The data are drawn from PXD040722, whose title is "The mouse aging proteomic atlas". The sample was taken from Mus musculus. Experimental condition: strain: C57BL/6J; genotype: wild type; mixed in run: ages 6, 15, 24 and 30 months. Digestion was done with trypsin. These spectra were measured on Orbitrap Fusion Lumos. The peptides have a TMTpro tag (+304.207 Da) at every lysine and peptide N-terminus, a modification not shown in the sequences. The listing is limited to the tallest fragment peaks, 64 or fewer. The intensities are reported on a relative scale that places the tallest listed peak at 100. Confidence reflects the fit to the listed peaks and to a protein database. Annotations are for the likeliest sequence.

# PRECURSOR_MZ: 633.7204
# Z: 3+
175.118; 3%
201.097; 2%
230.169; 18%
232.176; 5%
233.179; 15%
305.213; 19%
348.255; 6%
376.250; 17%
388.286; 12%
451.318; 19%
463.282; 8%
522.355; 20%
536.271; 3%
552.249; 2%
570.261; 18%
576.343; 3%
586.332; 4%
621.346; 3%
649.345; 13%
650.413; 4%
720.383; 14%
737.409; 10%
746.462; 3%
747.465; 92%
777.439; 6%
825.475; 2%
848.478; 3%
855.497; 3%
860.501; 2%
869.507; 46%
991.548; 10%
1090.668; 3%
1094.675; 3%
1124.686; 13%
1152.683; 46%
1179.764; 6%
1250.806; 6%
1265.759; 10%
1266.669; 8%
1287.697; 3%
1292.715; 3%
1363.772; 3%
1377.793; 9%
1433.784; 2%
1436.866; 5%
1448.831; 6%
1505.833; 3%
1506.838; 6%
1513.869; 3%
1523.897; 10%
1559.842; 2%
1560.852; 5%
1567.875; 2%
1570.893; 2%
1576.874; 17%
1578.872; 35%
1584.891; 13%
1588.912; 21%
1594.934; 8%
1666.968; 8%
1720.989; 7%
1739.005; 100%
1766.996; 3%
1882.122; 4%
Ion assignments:
  305.213 tag ion
  348.255 a1
  376.250 b1
  451.318 y1
  463.282 b2
  522.355 y2
  649.345 b4
  650.413 y3
  720.383 b5
  747.465 y4
  1124.686 a6
  1152.683 b6
  1179.764 y5
  1250.806 y6
  1377.793 b8
  1436.866 y8
  1448.831 b9
  1523.897 y9
Peptide matches:
- ASGEAKPQAK [99%]
Modifications: only the fixed ones | Molecular formula: C65[13C]21H146N16[15N]6O24 | Monoisotopic mass: 1898.1407 Da | Precursor mass error: -0.7 ppm | Bonds covered: 8 of 9 | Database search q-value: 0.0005